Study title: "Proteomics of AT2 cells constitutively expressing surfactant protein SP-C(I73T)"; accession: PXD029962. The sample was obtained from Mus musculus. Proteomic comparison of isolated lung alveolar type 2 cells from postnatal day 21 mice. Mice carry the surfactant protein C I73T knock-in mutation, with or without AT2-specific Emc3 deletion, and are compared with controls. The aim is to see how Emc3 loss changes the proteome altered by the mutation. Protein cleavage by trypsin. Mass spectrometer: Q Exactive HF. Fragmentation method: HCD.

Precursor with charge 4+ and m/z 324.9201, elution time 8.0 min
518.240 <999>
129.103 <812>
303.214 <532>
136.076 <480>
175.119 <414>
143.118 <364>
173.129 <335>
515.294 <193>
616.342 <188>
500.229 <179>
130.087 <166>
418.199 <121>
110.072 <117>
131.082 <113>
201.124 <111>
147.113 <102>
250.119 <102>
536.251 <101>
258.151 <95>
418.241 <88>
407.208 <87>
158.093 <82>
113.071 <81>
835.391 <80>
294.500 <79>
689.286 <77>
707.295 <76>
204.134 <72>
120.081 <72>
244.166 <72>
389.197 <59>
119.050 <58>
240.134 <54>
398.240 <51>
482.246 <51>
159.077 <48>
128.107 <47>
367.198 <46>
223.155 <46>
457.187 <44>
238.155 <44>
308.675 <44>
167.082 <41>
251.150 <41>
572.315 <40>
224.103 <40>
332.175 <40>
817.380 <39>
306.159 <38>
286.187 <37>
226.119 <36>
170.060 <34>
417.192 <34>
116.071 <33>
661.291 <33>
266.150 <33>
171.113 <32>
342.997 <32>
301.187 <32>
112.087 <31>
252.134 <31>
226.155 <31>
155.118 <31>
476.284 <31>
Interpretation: GIYKGDRESSGK 99%
Elemental formula: C54H89N17O20; Calculated mass: 1295.6470 Da; Intensity explained: 31%; Bonds covered: 6 of 11; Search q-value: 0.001; Neutral mass: 1295.651 Da
Fragment annotation:
112.087  immonium R-NH3
129.103  y1-H2O
130.087  y1-NH3
136.076  immonium Y
143.118  a2
147.113  y1
171.113  b2
204.134  y2
332.175  y6 2+
418.199  y8 2+
482.246  y9 2+
817.380  y8-H2O
835.391  y8